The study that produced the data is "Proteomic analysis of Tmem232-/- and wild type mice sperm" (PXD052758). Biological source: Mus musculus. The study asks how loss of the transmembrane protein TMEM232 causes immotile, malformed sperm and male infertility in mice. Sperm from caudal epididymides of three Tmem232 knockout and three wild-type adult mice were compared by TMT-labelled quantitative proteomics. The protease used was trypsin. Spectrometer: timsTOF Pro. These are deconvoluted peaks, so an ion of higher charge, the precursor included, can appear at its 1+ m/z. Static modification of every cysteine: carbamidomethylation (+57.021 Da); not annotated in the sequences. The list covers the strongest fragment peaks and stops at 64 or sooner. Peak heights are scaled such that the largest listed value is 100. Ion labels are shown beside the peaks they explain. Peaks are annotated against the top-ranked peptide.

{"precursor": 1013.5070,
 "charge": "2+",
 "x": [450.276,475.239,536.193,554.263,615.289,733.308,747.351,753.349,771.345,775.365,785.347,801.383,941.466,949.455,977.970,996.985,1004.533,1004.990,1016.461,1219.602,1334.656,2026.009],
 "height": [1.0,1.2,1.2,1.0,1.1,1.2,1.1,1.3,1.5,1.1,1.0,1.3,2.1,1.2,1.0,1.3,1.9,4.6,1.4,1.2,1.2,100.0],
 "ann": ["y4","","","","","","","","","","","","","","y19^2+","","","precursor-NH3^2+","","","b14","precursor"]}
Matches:
1) AGGSASAMLQPLLDNQVGFK + a sodium ion in place of a proton (+21.982 Da) (site open) [tentative]